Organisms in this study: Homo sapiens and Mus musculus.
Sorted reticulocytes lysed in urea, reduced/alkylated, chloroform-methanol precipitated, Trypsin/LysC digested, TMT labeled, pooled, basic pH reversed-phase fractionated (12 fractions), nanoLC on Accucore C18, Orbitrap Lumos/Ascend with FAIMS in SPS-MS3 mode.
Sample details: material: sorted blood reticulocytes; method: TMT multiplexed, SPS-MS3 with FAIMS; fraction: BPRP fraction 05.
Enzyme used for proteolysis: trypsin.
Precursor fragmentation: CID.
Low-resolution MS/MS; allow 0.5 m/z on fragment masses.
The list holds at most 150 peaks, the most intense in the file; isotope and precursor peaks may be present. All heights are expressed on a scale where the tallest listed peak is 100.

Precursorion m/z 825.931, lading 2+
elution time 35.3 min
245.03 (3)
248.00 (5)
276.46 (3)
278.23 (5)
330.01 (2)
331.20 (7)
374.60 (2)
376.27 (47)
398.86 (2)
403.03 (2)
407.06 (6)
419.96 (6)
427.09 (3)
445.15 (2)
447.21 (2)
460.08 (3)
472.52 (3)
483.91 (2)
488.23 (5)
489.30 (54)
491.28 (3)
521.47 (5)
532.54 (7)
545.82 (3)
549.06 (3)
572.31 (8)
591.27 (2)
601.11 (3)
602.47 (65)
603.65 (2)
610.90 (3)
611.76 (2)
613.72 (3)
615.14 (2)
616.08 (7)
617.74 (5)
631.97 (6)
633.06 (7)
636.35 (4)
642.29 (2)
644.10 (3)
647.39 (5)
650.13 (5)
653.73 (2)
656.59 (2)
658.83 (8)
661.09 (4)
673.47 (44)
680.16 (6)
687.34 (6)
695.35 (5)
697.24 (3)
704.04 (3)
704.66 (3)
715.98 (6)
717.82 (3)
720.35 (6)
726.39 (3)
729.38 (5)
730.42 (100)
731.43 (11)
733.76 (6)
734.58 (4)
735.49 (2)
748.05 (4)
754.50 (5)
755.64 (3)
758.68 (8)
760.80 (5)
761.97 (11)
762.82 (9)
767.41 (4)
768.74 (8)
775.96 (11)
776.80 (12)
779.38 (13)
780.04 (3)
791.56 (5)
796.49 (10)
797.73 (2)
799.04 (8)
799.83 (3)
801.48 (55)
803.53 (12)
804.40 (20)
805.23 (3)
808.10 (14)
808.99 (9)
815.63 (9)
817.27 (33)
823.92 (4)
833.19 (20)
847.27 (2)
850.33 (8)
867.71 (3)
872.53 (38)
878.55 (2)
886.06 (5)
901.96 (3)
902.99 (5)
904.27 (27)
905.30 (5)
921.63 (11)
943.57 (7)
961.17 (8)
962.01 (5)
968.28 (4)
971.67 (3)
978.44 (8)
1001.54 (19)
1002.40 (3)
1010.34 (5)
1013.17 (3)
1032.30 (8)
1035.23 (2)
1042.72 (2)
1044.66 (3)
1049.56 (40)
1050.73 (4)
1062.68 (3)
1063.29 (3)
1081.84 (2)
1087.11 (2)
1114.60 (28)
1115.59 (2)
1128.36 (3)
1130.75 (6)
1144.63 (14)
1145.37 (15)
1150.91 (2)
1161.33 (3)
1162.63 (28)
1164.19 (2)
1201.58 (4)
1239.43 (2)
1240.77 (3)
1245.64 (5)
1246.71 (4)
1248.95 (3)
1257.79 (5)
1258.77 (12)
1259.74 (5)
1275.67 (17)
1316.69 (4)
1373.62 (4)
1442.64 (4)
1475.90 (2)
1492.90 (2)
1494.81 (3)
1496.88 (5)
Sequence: NYGADEEAAGALLK(+229.16) [very strong, 99%]
Mods: a TMT 6/10/11-plex tag on K14 | Formula: C69[13C]4H116N17[15N]O25 | Calculated mass: 1649.8464 Da | Bond coverage: 12 of 13 | Neutral mass: 1649.847 Da | Residues the ladder does not order: N1-Y2
Matched peaks: b2 278.23, y1 376.27, y2 489.30, y3 602.47, y3 isotope 603.65, y4 673.47, y5 730.42, y5 isotope 731.43, b7 779.38, y6 801.48, p-H2O²⁺ 817.27, b8-NH3 833.19, b8 850.33, y7 872.53, b9-NH3 904.27, b9-NH3 isotope 905.30, b10 978.44, y8 1001.54, y8 isotope 1002.40, b11-NH3 1032.30, b11 1049.56, b11 isotope 1050.73, y9 1130.75, b12-H2O 1144.63, b12-NH3 1145.37, b12 1162.63, y10 1245.64, y10 isotope 1246.71, b13 1275.67, y11 1316.69